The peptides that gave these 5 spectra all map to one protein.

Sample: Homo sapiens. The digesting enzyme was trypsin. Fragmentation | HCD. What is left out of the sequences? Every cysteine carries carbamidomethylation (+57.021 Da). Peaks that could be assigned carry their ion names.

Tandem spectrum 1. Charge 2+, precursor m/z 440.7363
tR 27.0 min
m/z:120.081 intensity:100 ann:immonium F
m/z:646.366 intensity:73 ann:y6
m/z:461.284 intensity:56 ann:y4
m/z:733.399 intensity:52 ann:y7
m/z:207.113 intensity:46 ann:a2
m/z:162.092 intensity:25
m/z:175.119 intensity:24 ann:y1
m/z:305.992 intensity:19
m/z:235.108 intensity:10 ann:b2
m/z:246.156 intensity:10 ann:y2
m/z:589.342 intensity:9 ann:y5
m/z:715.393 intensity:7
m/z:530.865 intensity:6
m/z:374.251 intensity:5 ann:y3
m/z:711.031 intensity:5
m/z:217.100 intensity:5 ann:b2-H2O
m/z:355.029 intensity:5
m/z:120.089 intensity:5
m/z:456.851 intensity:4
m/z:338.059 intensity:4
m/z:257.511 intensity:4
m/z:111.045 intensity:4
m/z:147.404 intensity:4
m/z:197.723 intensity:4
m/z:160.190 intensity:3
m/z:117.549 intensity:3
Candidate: FSGQSKAR, confident

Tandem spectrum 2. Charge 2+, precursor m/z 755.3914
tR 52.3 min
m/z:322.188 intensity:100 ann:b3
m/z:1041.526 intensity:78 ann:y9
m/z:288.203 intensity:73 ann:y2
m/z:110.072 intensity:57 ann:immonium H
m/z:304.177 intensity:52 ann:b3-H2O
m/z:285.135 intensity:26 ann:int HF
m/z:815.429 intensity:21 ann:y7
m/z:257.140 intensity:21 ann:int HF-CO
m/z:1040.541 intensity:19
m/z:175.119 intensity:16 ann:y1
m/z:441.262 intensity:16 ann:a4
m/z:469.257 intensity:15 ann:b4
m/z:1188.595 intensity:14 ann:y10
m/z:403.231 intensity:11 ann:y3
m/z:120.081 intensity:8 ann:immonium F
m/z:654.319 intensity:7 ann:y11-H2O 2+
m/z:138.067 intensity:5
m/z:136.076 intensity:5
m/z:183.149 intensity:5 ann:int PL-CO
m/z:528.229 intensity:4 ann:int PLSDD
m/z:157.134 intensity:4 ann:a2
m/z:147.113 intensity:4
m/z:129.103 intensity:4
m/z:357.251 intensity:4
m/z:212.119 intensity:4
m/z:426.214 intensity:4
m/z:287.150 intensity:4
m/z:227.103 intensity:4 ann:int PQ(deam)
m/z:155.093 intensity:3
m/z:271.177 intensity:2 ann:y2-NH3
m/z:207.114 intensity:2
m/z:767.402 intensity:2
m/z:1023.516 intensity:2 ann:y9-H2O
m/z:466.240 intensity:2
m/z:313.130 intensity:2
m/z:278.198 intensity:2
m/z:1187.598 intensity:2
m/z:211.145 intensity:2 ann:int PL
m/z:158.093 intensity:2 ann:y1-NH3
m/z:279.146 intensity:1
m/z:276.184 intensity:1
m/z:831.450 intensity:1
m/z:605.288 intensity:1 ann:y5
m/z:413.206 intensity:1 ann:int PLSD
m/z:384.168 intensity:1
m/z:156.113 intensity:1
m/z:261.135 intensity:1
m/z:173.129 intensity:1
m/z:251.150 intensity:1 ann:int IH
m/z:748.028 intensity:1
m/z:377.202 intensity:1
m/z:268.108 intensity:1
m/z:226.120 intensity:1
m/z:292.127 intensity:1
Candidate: AIHFPQ(deam)PLSDDIR, confident

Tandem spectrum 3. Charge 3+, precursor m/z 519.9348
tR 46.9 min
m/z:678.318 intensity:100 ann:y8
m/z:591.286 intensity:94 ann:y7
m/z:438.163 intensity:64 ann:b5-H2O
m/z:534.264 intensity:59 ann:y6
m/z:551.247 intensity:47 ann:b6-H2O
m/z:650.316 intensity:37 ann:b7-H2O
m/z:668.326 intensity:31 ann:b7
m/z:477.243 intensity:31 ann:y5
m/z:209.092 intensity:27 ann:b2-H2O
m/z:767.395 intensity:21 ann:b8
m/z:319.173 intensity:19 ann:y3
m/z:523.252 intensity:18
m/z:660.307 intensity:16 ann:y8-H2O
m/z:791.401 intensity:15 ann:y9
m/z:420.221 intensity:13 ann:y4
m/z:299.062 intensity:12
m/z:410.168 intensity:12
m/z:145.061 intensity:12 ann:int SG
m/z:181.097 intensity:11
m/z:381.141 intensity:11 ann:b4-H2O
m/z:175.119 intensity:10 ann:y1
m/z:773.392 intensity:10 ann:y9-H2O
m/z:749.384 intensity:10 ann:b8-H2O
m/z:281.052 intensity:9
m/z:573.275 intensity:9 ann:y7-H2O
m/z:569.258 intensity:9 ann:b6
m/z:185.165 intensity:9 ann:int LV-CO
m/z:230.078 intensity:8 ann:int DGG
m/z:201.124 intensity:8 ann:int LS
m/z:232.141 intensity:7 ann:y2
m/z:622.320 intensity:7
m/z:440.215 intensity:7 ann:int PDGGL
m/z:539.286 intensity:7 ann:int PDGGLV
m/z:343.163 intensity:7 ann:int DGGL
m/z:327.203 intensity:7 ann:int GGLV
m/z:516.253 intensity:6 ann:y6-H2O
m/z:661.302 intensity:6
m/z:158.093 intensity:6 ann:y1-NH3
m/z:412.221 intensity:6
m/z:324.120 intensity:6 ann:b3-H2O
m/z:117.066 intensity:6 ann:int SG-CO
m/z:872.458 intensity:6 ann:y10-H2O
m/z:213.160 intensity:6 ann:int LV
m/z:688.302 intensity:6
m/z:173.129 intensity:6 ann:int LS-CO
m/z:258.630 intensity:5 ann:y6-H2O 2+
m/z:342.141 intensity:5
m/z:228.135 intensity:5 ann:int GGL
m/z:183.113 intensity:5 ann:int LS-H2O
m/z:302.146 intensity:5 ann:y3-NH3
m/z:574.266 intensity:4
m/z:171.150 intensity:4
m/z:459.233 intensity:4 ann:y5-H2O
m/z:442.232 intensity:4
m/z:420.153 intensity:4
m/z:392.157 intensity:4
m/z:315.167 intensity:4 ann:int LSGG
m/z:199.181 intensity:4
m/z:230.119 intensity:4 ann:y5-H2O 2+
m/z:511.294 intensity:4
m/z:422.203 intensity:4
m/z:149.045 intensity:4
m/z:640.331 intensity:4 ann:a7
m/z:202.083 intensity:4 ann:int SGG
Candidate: EPDGGLVVLSGGGTSGR, confident

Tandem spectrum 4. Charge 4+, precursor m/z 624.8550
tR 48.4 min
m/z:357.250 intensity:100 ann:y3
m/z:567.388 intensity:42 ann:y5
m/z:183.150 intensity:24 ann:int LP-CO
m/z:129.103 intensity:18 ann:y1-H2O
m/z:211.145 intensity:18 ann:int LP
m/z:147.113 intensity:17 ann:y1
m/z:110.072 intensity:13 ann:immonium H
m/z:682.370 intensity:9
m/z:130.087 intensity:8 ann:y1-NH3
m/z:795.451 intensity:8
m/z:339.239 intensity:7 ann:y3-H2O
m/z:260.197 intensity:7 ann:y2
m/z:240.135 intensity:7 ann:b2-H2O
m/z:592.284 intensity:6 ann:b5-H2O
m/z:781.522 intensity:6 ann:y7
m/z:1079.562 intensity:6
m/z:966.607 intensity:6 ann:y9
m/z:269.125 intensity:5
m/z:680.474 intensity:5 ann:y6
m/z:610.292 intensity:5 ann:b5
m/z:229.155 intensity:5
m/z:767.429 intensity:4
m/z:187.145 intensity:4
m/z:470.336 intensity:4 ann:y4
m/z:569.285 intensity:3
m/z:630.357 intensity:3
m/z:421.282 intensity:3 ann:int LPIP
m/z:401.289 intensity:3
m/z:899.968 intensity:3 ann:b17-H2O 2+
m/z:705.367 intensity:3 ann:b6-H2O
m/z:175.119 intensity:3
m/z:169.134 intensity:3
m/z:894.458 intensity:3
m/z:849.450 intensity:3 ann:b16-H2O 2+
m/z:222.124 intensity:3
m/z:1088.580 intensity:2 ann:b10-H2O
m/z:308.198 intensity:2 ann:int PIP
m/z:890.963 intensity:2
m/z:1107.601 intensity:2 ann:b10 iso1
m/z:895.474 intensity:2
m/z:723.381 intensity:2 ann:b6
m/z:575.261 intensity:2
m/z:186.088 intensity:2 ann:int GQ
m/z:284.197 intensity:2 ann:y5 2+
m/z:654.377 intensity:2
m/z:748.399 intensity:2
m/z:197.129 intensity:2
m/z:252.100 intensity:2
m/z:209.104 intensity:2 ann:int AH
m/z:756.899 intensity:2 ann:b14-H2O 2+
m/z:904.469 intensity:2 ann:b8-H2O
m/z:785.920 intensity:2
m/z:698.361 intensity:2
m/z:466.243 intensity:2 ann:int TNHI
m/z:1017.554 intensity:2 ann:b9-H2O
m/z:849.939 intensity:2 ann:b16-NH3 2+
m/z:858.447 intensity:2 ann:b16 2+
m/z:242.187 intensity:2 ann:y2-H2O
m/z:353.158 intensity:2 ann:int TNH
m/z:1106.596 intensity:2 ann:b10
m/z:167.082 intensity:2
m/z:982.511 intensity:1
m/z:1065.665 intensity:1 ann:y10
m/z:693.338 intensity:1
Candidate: EKTNHIQALAHSTVGQTLPIPLK, confident

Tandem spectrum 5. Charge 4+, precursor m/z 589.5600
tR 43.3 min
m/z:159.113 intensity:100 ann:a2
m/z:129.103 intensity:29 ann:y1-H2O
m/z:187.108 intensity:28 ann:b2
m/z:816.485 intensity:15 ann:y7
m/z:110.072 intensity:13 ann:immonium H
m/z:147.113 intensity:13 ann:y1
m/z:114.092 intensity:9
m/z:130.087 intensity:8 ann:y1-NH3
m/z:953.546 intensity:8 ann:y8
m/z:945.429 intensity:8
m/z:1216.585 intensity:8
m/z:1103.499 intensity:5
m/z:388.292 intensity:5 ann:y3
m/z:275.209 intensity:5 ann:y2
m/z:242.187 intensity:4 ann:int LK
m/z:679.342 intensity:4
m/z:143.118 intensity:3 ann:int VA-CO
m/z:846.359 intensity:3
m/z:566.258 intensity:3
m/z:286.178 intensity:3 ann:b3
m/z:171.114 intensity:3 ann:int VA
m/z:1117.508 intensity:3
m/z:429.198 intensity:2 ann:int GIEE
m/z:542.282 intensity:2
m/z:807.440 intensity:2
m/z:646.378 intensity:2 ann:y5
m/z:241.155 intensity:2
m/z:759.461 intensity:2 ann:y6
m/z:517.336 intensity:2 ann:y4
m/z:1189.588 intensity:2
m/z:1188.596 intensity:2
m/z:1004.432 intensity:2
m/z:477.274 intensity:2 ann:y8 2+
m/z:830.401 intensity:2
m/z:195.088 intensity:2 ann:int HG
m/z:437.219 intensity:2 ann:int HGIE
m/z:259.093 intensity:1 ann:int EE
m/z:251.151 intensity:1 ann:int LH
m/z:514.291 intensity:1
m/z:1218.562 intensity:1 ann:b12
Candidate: SVVASREGTEDSALHGIEELKK, confident

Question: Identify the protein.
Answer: Glucokinase regulatory protein (GCKR, Q14397).

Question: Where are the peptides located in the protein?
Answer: EPDGGLVVLSGGGTSGR (96-112), SVVASREGTEDSALHGIEELKK (144-165), EKTNHIQALAHSTVGQTLPIPLK (428-450), FSGQSKAR (526-533), AIHFPQPLSDDIR (541-553).

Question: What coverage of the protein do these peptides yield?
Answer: The covered part amounts to 83 of 625 residues (13%).